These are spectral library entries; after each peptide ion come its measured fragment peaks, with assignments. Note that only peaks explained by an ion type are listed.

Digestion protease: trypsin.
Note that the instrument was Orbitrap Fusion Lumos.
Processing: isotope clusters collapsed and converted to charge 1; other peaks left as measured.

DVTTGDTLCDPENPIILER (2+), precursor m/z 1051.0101
187.108 50 a2
215.102 73 b2
274.103 32 internal TGD
304.161 31 y2
316.150 39 b3
375.150 143 internal TTGD
399.189 102 b4-H2O
417.246 268 y3
530.328 105 y4
672.287 67 b7-H2O
690.292 74 b7
740.465 482 y6
1298.640 999 y11
1411.729 376 y12
1512.769 186 y13
Confidence in the match: almost certain

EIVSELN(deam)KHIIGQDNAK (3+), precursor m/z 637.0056
110.071 16 imm H
129.102 39 y1-H2O
147.113 13 y1
215.139 265 a2
217.082 21 internal SE
225.123 30 b2-H2O
243.134 131 b2
324.192 29 b3-H2O
332.192 35 y3
526.276 12 b9++
632.299 175 y6
745.384 224 y7
858.466 72 y8
995.525 119 y9
1033.530 108 b9-H2O
1123.617 108 y10
1146.611 27 b10-H2O
1238.646 46 y11
1351.732 138 y12
1462.758 41 y13-H2O
1480.776 114 y13
1549.789 65 y14-H2O
1567.805 932 y14
1648.856 96 y15-H2O
1666.874 999 y15
1779.958 22 y16
Confidence in the match: almost certain